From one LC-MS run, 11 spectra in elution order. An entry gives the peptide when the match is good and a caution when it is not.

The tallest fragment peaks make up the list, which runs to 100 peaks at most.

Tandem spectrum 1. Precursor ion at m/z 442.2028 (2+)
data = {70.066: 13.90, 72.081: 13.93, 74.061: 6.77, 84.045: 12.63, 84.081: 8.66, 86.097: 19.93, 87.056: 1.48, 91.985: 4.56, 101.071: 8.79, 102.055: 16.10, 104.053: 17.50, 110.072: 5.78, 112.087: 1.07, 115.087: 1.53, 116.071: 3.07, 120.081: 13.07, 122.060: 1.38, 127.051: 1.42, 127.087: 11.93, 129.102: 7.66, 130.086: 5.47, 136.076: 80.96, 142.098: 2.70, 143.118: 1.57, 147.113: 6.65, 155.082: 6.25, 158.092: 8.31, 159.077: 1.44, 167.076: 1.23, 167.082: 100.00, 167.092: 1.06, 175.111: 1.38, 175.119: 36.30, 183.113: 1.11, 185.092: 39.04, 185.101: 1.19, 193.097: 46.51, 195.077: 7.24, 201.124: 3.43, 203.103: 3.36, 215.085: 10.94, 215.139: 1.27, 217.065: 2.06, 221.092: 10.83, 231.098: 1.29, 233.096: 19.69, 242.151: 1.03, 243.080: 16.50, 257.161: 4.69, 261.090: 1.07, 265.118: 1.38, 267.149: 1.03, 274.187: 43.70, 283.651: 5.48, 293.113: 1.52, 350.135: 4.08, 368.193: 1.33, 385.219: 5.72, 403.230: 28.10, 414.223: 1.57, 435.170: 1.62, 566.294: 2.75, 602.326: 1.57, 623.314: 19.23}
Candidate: EMGYEVR
Probability correct: 0.90
Assignments: 72.081 [V immonium] | 84.045 [E-H2O immonium] | 102.055 [a1] | 104.053 [M immonium] | 112.087 [R-NH3 immonium] | 136.076 [Y immonium] | 158.092 [y1-NH3] | 175.119 [y1] | 193.097 [int GY-CO] | 221.092 [int GY] | 233.096 [a2] | 243.080 [b2-H2O] | 257.161 [y2-NH3] | 261.090 [b2] | 265.118 [int YE-CO] | 274.187 [y2] | 283.651 [y4(2+)] | 293.113 [int YE] | 350.135 [int GYE] | 385.219 [y3-H2O] | 403.230 [y3] | 566.294 [y4] | 623.314 [y5]

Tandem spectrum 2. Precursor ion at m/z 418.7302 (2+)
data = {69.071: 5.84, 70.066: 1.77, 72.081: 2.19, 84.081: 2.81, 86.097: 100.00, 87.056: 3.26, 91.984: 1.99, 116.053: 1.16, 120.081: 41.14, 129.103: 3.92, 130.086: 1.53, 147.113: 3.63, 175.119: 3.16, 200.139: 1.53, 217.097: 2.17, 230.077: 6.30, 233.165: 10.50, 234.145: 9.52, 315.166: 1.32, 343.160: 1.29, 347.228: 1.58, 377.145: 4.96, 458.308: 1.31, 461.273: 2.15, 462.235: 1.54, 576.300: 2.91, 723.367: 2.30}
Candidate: IFDNISK
Probability correct: 0.95
Assignments: 84.081 [K-NH3 immonium] | 86.097 [L/I immonium] | 87.056 [N immonium] | 120.081 [F immonium] | 129.103 [y1-H2O] | 130.086 [y1-NH3] | 147.113 [y1] | 230.077 [int DN] | 233.165 [a2] | 234.145 [y2] | 315.166 [int NIS] | 343.160 [int DNI] | 347.228 [y3] | 377.145 [int FDN] | 461.273 [y4] | 576.300 [y5] | 723.367 [y6]

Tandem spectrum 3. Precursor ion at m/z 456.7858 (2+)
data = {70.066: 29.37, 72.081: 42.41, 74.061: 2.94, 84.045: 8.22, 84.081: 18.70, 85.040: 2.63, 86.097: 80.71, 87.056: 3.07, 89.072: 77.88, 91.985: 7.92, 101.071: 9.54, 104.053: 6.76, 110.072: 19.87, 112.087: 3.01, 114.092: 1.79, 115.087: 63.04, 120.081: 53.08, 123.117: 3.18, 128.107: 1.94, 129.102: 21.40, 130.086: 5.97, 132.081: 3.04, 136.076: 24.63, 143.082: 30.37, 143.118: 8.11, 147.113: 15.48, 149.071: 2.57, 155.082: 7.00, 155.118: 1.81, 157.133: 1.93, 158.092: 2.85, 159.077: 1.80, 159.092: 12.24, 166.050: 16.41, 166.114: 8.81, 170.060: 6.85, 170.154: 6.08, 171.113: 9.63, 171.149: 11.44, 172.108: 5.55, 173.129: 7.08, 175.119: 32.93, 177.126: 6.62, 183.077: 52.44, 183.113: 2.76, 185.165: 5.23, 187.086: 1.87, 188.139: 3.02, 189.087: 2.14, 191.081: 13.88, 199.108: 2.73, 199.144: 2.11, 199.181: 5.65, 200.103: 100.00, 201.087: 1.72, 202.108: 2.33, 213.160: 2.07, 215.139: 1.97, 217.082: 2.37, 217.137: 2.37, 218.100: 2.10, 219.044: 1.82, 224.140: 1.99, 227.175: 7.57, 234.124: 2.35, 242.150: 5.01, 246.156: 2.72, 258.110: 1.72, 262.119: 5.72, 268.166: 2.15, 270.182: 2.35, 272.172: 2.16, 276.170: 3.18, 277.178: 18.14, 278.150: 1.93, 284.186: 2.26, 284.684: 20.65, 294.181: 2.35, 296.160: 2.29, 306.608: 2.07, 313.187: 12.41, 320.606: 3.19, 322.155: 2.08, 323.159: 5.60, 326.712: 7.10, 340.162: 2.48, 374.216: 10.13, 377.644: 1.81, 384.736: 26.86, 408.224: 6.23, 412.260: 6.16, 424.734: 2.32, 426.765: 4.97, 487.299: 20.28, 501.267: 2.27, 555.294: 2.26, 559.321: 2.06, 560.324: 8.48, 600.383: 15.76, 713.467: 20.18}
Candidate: AQLLLQAR
Probability correct: 0.85
Lower-ranked matches: none of these - 0.15
Assignments: 84.045 [Q-NH3 immonium] | 86.097 [L/I immonium] | 101.071 [Q immonium] | 112.087 [R-NH3 immonium] | 158.092 [y1-NH3] | 172.108 [a2] | 175.119 [y1] | 183.077 [b2-NH3] | 200.103 [b2] | 246.156 [y2] | 296.160 [b3-NH3] | 313.187 [b3] | 374.216 [y3] | 487.299 [y4] | 600.383 [y5] | 713.467 [y6]

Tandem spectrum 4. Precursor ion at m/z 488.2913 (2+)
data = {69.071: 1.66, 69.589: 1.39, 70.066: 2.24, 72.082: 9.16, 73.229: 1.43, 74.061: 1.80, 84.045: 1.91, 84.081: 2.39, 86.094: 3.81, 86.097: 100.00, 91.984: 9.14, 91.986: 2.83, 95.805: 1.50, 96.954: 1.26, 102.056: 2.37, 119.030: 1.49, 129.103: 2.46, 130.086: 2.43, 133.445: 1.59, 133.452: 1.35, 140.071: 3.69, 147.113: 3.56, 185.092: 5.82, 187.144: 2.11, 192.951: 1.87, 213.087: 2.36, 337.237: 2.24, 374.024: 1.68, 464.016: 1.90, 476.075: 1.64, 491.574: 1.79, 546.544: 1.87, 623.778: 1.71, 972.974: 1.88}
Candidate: no confident match

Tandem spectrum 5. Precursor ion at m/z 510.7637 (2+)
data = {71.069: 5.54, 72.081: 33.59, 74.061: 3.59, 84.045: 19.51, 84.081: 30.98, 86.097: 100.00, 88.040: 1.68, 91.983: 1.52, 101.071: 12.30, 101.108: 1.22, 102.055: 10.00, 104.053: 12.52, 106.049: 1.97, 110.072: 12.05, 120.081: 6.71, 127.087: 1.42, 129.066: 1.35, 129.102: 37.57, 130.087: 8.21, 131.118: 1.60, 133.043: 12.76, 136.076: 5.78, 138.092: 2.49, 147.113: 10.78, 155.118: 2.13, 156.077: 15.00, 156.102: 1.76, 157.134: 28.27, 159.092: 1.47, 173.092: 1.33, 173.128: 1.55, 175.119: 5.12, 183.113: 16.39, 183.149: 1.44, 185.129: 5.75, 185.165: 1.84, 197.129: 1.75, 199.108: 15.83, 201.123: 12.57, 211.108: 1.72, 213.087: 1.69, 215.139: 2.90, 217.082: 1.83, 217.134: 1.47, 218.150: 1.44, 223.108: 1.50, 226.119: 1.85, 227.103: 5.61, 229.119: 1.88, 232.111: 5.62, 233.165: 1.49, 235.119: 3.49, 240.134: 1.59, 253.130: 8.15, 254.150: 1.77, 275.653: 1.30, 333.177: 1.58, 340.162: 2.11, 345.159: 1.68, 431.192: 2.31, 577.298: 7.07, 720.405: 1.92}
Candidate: ALC[Carbamidomethyl]VPFGEK
Probability correct: 0.45
Lower-ranked matches: none of these - 0.55
Assignments: 72.081 [V immonium] | 84.045 [E-H2O immonium] | 84.081 [K-NH3 immonium] | 86.097 [L/I immonium] | 101.108 [K immonium] | 102.055 [E immonium] | 120.081 [F immonium] | 129.102 [y1-H2O] | 130.087 [y1-NH3] | 133.043 [C(cam) immonium] | 147.113 [y1] | 157.134 [a2] | 185.129 [b2] | 197.129 [int VP] | 232.111 [y4-NH3(2+)] | 333.177 [y3] | 345.159 [b3] | 431.192 [int PFGE] | 577.298 [y5]

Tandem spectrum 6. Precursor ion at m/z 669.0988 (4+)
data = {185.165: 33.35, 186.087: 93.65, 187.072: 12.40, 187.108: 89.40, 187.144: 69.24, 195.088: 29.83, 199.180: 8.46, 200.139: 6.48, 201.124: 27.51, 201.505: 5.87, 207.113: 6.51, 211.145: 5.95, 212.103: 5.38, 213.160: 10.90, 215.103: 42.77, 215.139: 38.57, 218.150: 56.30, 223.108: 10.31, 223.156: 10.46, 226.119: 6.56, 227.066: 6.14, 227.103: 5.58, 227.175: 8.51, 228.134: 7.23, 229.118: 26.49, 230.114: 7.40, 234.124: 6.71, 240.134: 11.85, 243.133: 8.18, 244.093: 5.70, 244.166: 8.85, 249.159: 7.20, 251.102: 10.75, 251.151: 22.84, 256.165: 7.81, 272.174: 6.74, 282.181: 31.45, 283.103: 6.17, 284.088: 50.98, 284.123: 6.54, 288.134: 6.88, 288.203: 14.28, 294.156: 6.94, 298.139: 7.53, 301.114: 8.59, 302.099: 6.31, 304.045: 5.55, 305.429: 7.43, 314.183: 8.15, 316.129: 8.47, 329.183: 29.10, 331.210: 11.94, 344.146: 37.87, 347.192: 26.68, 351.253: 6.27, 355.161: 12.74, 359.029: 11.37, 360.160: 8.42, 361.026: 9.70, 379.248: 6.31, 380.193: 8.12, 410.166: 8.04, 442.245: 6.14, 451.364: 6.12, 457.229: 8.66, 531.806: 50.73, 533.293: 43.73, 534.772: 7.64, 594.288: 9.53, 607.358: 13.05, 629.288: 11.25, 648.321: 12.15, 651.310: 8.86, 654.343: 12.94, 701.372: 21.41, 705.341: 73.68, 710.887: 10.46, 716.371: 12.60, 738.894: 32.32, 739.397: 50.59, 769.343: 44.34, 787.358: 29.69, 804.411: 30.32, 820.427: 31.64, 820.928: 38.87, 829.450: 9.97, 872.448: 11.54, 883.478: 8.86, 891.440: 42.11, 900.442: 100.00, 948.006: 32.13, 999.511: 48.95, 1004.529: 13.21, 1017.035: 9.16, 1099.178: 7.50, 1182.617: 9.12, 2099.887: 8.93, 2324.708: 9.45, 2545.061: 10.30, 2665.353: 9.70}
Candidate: GQDVELHGVVYGIEDGRLEYLGVR
Probability correct: 0.90
Assignments: 186.087 [b2] | 283.103 [b3-H2O] | 284.088 [b3-NH3] | 301.114 [b3] | 314.183 [y3-NH3] | 331.210 [y3] | 531.806 [y9(2+)] | 607.358 [y5] | 701.372 [y12-H2O(2+)] | 738.894 [y13(2+)] | 739.397 [y13(2+)+i] | 820.427 [y14(2+)] | 820.928 [y14(2+)+i] | 948.006 [y17(2+)]

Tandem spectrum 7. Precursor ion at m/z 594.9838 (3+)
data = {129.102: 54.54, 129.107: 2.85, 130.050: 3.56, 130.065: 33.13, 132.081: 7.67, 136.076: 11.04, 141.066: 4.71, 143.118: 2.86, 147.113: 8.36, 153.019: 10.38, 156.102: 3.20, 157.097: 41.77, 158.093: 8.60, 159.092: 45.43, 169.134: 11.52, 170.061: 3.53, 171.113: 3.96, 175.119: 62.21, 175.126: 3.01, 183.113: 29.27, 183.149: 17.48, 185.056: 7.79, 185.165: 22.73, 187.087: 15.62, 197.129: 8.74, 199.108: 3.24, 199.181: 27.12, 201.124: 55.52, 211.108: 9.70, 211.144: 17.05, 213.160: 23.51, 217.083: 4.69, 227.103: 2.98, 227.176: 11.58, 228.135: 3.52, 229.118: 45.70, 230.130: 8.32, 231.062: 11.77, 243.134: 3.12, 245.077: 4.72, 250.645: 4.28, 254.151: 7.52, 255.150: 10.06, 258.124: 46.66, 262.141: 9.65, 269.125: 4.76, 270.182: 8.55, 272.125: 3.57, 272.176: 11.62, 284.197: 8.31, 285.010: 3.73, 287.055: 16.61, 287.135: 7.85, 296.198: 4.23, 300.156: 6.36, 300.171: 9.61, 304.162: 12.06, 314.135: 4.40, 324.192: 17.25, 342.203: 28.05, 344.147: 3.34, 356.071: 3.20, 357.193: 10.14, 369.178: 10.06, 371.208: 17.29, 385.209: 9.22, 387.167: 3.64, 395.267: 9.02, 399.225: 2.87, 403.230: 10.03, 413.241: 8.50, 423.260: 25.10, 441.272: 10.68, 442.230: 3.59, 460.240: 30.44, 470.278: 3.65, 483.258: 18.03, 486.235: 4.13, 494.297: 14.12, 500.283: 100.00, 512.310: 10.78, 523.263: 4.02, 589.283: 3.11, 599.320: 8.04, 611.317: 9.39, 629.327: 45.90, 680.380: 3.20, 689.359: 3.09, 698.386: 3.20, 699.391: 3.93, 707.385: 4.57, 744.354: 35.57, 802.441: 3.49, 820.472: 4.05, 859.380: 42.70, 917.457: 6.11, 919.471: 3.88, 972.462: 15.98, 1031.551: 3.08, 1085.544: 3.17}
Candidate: none found

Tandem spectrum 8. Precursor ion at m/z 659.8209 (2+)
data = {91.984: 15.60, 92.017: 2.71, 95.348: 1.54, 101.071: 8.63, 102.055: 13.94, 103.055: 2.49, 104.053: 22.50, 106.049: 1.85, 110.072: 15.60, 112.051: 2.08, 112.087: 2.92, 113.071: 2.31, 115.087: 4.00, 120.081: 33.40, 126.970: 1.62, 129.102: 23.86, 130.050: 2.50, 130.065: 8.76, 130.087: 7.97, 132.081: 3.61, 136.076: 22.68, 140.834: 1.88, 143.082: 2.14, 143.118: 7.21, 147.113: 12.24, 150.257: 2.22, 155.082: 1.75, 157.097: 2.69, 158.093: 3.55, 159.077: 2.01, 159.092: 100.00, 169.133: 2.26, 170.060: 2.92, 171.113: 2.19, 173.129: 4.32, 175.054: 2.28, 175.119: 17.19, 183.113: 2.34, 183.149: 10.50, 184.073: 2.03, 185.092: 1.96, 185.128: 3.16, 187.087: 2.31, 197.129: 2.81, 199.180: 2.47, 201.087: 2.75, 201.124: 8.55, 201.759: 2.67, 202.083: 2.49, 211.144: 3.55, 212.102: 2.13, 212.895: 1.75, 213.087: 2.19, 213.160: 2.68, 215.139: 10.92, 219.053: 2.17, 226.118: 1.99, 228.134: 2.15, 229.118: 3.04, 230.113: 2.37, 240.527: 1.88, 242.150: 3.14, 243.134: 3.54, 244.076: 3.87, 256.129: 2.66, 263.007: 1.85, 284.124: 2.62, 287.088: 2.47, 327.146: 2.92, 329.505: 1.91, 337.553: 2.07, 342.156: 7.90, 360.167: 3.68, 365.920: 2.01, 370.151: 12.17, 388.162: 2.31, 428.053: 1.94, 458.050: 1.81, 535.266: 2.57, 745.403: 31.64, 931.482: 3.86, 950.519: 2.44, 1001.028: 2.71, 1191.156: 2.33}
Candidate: no reliable match

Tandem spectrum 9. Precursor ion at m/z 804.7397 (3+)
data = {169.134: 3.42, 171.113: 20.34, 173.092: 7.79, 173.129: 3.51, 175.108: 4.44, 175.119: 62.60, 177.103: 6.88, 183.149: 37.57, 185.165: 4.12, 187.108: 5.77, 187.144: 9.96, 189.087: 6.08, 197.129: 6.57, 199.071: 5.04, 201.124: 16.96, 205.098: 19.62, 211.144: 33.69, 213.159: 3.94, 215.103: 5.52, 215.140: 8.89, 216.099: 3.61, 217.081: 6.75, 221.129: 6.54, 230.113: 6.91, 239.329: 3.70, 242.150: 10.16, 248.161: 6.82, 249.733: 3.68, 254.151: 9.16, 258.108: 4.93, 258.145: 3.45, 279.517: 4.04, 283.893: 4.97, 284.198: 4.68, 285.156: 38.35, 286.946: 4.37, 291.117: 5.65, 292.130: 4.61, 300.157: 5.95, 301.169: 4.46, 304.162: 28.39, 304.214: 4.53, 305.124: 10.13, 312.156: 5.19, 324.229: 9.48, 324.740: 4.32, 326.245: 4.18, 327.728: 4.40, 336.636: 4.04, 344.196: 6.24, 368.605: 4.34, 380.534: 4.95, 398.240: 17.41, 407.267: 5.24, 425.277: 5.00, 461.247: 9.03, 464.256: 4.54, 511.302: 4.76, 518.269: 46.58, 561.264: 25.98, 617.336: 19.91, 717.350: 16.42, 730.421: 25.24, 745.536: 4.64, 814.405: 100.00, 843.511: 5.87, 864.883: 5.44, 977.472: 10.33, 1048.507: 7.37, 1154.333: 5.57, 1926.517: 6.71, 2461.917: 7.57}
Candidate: FGMPIITFIDTAGAYPGVGAEER
Probability correct: 0.90
Assignments: 175.119 [y1] | 177.103 [a2] | 205.098 [b2] | 230.113 [int TAG] | 254.151 [int PGV] | 258.108 [int GAE] | 285.156 [int GVGA] | 292.130 [int GAY] | 304.162 [y2] | 324.229 [int PII] | 425.277 [int PIIT] | 561.264 [y5] | 717.350 [y7] | 814.405 [y8] | 977.472 [y9] | 1048.507 [y10]

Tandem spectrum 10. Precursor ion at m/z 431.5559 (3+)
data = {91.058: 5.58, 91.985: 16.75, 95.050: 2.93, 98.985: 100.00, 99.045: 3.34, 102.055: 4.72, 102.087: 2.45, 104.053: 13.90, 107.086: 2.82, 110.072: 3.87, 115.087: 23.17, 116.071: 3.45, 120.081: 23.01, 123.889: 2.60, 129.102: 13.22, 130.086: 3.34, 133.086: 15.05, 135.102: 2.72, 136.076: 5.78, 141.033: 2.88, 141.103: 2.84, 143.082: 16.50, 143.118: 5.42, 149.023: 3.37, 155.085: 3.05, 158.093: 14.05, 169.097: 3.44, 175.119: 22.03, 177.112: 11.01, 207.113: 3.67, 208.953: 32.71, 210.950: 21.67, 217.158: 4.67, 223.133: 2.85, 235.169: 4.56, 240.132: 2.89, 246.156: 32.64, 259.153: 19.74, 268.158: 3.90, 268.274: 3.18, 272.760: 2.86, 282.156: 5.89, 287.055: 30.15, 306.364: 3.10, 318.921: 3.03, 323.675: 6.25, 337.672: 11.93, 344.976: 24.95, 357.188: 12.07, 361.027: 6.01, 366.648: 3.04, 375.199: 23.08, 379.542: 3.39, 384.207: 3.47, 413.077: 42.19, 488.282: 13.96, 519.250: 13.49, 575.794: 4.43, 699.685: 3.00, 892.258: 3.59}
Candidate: none found

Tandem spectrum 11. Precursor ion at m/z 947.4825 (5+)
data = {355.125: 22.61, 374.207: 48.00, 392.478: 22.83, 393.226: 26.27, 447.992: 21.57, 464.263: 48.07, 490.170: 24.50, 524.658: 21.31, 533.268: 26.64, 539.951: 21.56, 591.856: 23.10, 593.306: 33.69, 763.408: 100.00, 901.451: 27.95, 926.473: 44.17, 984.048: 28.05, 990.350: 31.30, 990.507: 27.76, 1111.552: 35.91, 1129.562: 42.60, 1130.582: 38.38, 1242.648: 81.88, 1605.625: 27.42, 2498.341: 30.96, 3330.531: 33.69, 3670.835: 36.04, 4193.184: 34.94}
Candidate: unassigned

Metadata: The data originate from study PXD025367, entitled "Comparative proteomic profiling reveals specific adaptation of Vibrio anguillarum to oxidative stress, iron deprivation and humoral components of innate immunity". The sample originates from Vibrio anguillarum. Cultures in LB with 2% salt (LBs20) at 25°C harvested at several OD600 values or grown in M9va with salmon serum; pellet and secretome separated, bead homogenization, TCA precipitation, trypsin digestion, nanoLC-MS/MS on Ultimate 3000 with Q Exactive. The protein sample was treated with trypsin for digestion. Data were collected with HCD fragmentation on Q Exactive.